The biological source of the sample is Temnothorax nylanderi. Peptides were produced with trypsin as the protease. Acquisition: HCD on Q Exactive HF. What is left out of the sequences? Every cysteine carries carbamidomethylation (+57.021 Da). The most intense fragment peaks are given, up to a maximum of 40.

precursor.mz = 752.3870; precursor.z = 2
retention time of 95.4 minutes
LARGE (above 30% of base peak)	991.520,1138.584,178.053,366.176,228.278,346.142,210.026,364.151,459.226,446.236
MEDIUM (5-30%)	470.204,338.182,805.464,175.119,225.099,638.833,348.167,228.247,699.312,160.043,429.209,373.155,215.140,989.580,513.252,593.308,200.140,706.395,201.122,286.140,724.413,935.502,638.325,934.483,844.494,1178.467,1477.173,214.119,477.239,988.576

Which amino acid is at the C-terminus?
Arginine, symbol R.

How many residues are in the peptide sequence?
Residue count: 13.

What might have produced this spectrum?
[Acetyl]-VSHFGEVIFPSSR - 99%

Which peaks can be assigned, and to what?
y1 at 175.12 | a2 at 201.12 | internal SH at 225.10 | internal GEV at 286.14 | a3 at 338.18 | b3-H2O at 348.17 | b3 at 366.18 | y4-NH3 at 429.21 | y4 at 446.24 | b4 at 513.25 | y5 at 593.31 | y11^2 at 638.33 | y11^2 isotope at 638.83 | b6 at 699.31 | y6 at 706.40 | y7 at 805.46 | y8 at 934.48 | y9 at 991.52 | y10 at 1138.58

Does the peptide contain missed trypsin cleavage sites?
Count: 0.